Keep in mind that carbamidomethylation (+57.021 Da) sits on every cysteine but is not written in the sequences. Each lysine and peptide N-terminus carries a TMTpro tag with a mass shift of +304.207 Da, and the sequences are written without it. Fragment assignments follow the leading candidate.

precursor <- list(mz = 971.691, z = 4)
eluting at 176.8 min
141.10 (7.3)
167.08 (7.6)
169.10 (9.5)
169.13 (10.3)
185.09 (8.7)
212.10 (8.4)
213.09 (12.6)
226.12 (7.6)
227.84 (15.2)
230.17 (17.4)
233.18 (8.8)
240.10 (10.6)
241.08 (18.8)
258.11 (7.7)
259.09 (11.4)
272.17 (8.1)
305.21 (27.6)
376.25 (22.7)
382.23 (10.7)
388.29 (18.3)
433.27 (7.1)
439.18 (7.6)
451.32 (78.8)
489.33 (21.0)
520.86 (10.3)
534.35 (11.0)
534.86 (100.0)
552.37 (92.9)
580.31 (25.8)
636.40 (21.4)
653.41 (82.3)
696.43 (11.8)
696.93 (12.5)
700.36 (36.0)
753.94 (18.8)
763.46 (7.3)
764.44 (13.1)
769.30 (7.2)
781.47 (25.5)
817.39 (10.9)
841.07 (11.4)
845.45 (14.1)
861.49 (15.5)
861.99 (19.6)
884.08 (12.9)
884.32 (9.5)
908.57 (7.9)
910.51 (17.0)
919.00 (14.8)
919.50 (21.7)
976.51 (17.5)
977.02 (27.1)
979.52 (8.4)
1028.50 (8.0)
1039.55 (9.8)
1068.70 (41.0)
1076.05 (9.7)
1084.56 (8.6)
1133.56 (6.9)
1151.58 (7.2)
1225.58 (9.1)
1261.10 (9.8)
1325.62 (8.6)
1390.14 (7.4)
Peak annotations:
y1: 451.32
y2: 552.37
y3: 653.41
y4: 781.47
y5: 910.51
y6: 1039.55
b1: 376.25
b2: 489.33
b3: 636.40
b4: 1068.70
b4++: 534.86
b7++: 696.43
b8++: 753.94
b10++: 861.49
b11++: 919.00
b12++: 976.51
y2-H2O: 534.35
y4-H2O: 763.46
y4-NH3: 764.44
y4-H2O++: 382.23
y7-NH3: 1151.58
internal EQ-H2O: 240.10
internal EE-H2O: 241.08
internal EQ: 258.11
internal EE: 259.09
internal PPED: 439.18
cleaved tag: 305.21
b7++ isotope: 696.93
b10++ isotope: 861.99
b11++ isotope: 919.50
b12++ isotope: 977.02
ID: ALFKPPEDSQDDES(ph)DS(ph)DAEEEQTTK [0.99]
Molecular formula: C139[13C]21H252N32[15N]6O68P2
Bond coverage: 15 of 24
Organism: Homo sapiens
Neutral mass: 3882.735 Da
Order not fixed by the main ion series: P5-E7, S9-Q10, E13-E19

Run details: The sample was sourced from Homo sapiens. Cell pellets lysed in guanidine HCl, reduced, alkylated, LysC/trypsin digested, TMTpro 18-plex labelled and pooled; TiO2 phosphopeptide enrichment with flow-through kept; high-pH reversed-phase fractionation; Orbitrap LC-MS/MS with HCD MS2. Experimental condition: method: TMTpro 18-plex, Orbitrap HCD MS2. Enzymatic digestion was performed using trypsin. The experiment used HCD for fragmentation.